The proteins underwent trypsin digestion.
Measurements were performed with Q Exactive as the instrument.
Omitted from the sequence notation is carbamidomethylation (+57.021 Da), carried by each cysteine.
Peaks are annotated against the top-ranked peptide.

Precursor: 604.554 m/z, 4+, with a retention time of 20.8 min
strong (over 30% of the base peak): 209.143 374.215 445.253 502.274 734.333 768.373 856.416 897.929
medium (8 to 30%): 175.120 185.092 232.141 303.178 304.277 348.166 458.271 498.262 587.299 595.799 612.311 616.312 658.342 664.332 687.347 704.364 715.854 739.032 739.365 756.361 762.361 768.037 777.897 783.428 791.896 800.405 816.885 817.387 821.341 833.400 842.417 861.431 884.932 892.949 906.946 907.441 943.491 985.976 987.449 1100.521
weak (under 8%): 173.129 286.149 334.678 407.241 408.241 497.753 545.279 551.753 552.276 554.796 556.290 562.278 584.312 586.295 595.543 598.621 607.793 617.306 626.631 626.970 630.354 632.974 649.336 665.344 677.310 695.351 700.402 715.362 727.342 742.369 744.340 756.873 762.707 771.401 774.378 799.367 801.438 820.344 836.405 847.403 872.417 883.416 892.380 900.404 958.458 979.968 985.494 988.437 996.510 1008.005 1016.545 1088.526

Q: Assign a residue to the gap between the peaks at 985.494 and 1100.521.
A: The distance between the peaks is 115.027, which fits the residue mass of aspartate (D), 115.027.

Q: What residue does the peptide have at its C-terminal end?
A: The residue is arginine (R).

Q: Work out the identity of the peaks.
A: 175.12 is y1 +R; 232.14 is y2 +G; 303.18 is y3 +A; 374.22 is y4 +A; 445.25 is y5 +A; 502.27 is y6 +G; 704.36 is y8 +TT; 833.40 is y9 +E; 1088.53 is y12 +PSA; 658.34 is y14²⁺ +AR; 715.85 is y15²⁺ +D; 816.89 is y17²⁺ +SD; 739.03 is y22³⁺; 768.04 is y23³⁺ +S; 458.27 is b4; 783.43 is b7 +PVE; 985.49 is b9 +SD; 1100.52 is b10 +D; 664.33 is b12²⁺ +AR; 791.90 is b15²⁺ +PSA; 856.42 is b16²⁺ +E; 906.95 is b17²⁺ +T; 985.98 is b19²⁺ +TG; 286.15 is y3-NH3; 586.30 is y7-NH3; 687.35 is y8-NH3; 649.34 is y14-H2O²⁺; 847.40 is b16-H2O²⁺; 897.93 is b17-H2O²⁺; 173.13 is a2; 185.09 is int PS; 739.37 is y22³⁺ isotope; 768.37 is y23³⁺ isotope; 817.39 is y17²⁺ isotope; 907.44 is b17²⁺ isotope

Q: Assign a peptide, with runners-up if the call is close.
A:
1) LSTRPVESDDARPSAETTGAAAGR	firm, 99%

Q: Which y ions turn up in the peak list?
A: y1, y2, y3, y4, y5, y6, y8, y9, y12, y14, y15, y17, y22 and y23.